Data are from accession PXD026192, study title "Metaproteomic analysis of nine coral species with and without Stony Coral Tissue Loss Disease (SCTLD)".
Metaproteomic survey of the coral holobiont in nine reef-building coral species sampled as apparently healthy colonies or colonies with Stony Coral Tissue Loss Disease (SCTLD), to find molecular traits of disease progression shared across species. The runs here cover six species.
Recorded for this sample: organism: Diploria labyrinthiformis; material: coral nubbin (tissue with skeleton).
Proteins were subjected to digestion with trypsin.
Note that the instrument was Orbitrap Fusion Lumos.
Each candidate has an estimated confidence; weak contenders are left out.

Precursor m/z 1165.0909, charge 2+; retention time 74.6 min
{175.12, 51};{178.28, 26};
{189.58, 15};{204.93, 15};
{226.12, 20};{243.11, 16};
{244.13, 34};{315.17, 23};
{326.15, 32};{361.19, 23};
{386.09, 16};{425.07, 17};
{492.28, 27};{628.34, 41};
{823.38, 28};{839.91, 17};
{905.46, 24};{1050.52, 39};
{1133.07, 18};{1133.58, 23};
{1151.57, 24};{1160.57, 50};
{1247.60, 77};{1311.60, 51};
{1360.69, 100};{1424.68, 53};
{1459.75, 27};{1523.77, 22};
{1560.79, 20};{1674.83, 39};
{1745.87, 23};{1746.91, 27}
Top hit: KDLYANTVLSGGSTMYPGIADR
Posterior probability: 0.50
Other candidates: KDLYANTVLSGGSTM(ox)FPGIADR, 0.40
Precursor neutral mass: 2328.167 Da
Annotation (best match): 175.12 y1, 361.19 y3, 628.34 y6, 1311.60 y13, 1424.68 y14, 1523.77 y15, 244.13 b2, 905.46 b8, 226.12 b2-H2O, 315.17 int(NTV)